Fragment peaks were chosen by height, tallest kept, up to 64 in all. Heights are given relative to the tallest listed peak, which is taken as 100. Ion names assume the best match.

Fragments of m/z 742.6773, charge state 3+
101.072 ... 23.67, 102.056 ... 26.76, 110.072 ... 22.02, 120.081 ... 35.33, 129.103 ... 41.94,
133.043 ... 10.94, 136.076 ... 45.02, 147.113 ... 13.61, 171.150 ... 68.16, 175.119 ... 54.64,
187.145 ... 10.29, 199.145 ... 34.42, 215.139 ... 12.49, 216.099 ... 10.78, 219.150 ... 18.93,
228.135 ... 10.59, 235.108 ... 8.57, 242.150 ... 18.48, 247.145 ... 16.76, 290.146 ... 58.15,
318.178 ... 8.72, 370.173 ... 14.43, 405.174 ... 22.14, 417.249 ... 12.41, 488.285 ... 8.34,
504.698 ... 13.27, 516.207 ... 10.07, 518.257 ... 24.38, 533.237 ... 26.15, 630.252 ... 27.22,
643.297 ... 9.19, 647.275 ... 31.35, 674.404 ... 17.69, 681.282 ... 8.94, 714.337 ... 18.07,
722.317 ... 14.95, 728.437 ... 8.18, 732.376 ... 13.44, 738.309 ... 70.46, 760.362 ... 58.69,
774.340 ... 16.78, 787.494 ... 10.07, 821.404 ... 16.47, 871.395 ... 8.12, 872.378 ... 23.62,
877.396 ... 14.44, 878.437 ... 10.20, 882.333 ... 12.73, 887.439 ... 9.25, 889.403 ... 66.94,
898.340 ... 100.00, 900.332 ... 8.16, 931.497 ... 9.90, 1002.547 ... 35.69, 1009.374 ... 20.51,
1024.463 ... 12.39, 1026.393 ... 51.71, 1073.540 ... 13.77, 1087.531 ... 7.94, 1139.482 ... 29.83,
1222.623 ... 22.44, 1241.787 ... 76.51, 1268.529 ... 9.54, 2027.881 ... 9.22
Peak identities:
mz,ion
175.119,y1
290.146,y2
405.174,y3
518.257,y4
681.282,y5
738.309,y6
898.340,y7
1026.393,y8
1139.482,y9
1268.529,y10
2027.881,y17
199.145,b2
1009.374,y8-NH3
504.698,y8-H2O 2+
171.150,a2
216.099,int(TN)
228.135,int(NL)
242.150,int(IQ)
370.173,int(PGTN)
533.237,int(PGTNY)
647.275,int(PGTNYN)
101.072,Imm-Q
102.056,Imm-E
133.043,Imm-C(cam)
136.076,Imm-Y
Candidate: VVPGTNYNLEIQC[+57.0215]GM[+31.9898]IDDR (90%)
Monoisotopic mass: 2225.0093 Da
Precursor error: +0.4 ppm
Matched intensity: 51%
Bonds covered: 11 of 18
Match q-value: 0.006
Neutral mass: 2225.010 Da
Order not fixed by the main ion series: P3-L9

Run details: Sample organism: Trypanosoma brucei. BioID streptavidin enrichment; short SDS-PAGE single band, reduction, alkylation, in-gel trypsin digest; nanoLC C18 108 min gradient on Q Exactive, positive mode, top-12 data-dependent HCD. The sample: material: cells; time: bloodstream form. The protease here was trypsin. Analysis was carried out on Q Exactive. Fragments with a clear isotope pattern were recalculated as singly charged ions.